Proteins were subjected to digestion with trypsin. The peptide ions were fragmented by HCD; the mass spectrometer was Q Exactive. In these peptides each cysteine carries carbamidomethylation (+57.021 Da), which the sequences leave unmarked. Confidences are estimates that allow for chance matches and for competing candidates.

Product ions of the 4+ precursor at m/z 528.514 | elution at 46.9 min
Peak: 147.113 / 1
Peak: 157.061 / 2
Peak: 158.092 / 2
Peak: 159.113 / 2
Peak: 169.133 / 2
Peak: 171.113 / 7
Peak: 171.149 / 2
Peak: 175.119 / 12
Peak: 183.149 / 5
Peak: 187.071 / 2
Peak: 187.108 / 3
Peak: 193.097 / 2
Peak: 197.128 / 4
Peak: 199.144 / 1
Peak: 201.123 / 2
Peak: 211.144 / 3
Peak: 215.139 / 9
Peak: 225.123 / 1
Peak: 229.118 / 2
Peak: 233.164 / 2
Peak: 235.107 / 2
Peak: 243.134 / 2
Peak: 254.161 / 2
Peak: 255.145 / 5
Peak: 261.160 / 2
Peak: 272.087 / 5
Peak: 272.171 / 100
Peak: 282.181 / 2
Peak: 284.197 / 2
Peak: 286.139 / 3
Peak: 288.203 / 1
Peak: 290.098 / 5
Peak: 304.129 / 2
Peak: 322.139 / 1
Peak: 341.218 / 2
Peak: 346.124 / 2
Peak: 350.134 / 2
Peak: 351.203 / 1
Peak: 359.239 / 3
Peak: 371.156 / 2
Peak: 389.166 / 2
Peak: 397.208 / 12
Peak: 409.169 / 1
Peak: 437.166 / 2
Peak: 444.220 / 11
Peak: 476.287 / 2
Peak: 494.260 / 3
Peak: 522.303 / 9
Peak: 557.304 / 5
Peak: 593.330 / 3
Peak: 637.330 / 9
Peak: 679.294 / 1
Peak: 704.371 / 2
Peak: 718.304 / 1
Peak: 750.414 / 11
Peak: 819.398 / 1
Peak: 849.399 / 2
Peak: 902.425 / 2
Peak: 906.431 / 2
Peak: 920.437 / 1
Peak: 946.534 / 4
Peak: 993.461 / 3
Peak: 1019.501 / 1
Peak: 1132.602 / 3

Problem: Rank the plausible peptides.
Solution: GILGYTEDAVVSSDFIGDPR (prob. 99%)

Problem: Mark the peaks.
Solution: 158.092 = y1-NH3 | 159.113 = int(VS-CO) | 171.113 = b2 | 171.149 = int(VV-CO) | 175.119 = y1 | 187.071 = int(DA) | 187.108 = int(VS) | 199.144 = int(VV) | 233.164 = int(FI-CO) | 254.161 = y2-H2O | 255.145 = y2-NH3 | 261.160 = int(FI) | 272.087 = int(SSD-H2O) | 272.171 = y2 | 284.197 = b3 | 286.139 = int(DAV) | 290.098 = int(SSD) | 304.129 = int(GYT-H2O) | 322.139 = int(GYT) | 341.218 = b4 | 346.124 = int(TED) | 350.134 = int(SDF) | 389.166 = int(VSSD) | 437.166 = int(SSDF) | 444.220 = y4 | 557.304 = y5 | 704.371 = y6 | 819.398 = y7 | 849.399 = b8 | 902.425 = b9-H2O | 906.431 = y8 | 920.437 = b9 | 993.461 = y9 | 1019.501 = b10